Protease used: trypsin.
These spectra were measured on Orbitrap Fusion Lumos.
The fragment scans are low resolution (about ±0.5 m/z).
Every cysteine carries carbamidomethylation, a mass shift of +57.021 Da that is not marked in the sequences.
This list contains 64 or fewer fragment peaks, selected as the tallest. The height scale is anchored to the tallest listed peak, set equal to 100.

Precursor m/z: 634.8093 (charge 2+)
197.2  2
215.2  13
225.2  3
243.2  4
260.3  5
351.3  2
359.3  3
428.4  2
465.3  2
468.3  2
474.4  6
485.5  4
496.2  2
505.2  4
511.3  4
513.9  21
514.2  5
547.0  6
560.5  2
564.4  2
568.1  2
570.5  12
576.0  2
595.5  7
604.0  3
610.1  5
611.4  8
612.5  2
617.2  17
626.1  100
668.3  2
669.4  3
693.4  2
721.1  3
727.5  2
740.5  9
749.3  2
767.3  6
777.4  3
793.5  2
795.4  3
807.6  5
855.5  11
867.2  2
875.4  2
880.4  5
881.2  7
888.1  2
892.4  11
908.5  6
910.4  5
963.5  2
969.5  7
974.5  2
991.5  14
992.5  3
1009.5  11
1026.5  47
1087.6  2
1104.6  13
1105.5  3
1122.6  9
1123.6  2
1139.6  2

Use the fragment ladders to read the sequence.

Converting the precursor at m/z 634.8093 (2+) to neutral mass gives 1267.604 Da.

The y series is read from the C-terminus and starts from water plus a proton (19.018):
y2 260.3: +241.3 = a gap consistent with K/Q + L/I
y3 359.3: +99.0 = V
y4 474.4: +115.1 = D
y5 611.4: +137.0 = H
y6 740.5: +129.1 = E
y7 855.5: +115.0 = D
y8 969.5: +114.0 = N
y9 1026.5: +57.0 = G
y10 1139.6: +113.1 = L/I
What remains between the final y ion and the whole peptide (MH+)? 129.0 = E

Starting from a proton (1.007), the b series reads from the N-terminus:
b(n) 795.4: +794.4 = residues left unassigned
b(n) 910.4: +115.0 = D
b(n) 1009.5: +99.1 = V
b(n) 1122.6: +113.1 = L/I
MH+ - H2O - last b ion: 128.0 = K/Q

With a calculated mass of 1267.604 Da, ELGNDEHDVLK is the matched peptide. The masses do not tell L from I or K from Q, so that choice is not read from the ladders.

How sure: 0.99
Assignments:
626.1 → precursor-H2O²⁺
1026.5 → y9
513.9 → y9²⁺
991.5 → b9-H2O
1104.6 → b10-H2O
215.2 → a2
570.5 → y10²⁺
855.5 → y7
1009.5 → b9
892.4 → b8-H2O
1122.6 → b10
740.5 → y6
611.4 → y5
969.5 → y8
474.4 → y4
260.3 → y2
910.4 → b8
485.5 → y8²⁺
511.3 → b5-H2O
225.2 → b2-H2O
359.3 → y3
777.4 → b7-H2O
795.4 → b7
1123.6 → b10 13C
612.5 → y5 13C
1139.6 → y10